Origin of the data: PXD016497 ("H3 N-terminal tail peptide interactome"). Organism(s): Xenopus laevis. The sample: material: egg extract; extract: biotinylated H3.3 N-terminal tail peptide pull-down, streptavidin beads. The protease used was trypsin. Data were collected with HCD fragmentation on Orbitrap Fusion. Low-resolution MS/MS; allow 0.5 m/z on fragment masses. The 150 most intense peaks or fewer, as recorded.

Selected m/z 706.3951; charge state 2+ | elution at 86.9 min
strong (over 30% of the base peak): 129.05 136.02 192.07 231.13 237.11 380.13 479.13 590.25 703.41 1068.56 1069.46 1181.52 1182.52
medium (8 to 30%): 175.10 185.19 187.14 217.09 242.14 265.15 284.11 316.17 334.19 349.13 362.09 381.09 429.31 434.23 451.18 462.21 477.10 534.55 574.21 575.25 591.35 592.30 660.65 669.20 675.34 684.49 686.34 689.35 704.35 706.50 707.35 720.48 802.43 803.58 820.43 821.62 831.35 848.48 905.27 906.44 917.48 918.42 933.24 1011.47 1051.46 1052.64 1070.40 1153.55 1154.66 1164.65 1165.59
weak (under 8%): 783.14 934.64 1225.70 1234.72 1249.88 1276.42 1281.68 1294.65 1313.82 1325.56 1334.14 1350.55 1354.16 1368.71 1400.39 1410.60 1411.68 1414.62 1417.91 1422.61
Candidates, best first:
#1 YTDVLKQYGILV (very high)
Chemical formula: C67H106N14O19
Calculated monoisotopic mass: 1410.7759 Da
Precursor mass error: -0.2 ppm
Matched intensity: 45%
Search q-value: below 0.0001
Observed mass: 1410.776 Da
Fragment annotation:
- 231.13: y2 +LV
- 820.43: y7
- 265.15: b2 +YT
- 380.13: b3 +D
- 479.13: b4 +V
- 720.48: b6 +LK
- 848.48: b7 +Q
- 1011.47: b8 +Y
- 1068.56: b9 +G
- 1181.52: b10 +I
- 1294.65: b11 +L
- 675.34: y6-NH3
- 362.09: b3-H2O
- 574.21: b5-H2O
- 703.41: b6-NH3
- 831.35: b7-NH3
- 1051.46: b9-NH3
- 1164.65: b10-NH3
- 237.11: a2
- 451.18: a4
- 381.09: b3 isotope
- 704.35: b6-NH3 isotope
- 821.62: y7 isotope
- 1165.59: b10-NH3 isotope
- 1182.52: b10 isotope